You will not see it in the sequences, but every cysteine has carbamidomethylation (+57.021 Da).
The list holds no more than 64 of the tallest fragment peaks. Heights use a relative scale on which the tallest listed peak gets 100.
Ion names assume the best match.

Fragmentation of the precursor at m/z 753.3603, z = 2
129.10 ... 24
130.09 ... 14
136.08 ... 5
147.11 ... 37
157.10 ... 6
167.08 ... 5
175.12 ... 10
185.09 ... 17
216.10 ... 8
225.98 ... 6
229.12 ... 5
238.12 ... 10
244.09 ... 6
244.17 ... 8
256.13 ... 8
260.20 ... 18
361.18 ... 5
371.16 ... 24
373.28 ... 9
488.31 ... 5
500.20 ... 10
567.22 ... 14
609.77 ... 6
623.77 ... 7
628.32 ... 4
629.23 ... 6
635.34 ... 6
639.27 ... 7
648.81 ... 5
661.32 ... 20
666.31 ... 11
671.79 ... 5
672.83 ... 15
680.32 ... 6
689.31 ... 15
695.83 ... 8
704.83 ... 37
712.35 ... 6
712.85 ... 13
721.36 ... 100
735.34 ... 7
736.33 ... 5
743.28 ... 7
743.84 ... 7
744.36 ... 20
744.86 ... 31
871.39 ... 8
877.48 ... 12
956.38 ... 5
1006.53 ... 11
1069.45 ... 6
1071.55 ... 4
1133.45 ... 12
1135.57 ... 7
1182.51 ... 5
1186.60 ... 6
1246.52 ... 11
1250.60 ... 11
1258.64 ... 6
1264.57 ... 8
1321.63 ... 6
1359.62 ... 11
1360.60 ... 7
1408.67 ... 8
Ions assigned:
ion	m/z
y1+	147.11
y2+	260.20
y3+	373.28
y4+	488.31
y5+	635.34
y7+	877.48
y8+	1006.53
y9+	1135.57
y10+	1250.60
y11+	1321.63
y11++	661.32
y12+	1408.67
y12++	704.83
b2+	185.09
b3+	256.13
b4+	371.16
b5+	500.20
b6+	629.23
b7+	743.28
b8+	871.39
b10+	1133.45
b10++	567.22
b11+	1246.52
b11++	623.77
b12+	1359.62
b12++	680.32
y1-H2O+	129.10
y1-NH3+	130.09
y10-CH4SO+	1186.60
y12-CH4SO++	672.83
y12-H2O++	695.83
b2-H2O+	167.08
b3-H2O+	238.12
b10-CH4SO+	1069.45
b12-NH3++	671.79
a2+	157.10
parent-CH4SO++	721.36
parent-H2O++	744.36
parent-NH3++	744.86
internal-EN-CO	216.10
internal-DL	229.12
internal-EN	244.09
Shortlist: {"PSADEENKM[+15.9949]DLLK": "99%"}
Modifications: oxidation on M9
Theoretical neutral mass: 1504.7079 Da
Matched intensity: 79%
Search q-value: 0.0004

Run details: Organism(s): Scophthalmus maximus. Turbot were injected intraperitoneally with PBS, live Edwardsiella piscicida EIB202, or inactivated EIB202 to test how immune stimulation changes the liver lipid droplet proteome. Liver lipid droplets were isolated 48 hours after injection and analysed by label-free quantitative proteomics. Sample conditions: material: liver lipid droplets; time: 48 hours post-injection; treatment: PBS injection (control). Protein digestion was performed with trypsin. The mass spectrometer used was Q Exactive HF, with HCD as the fragmentation method.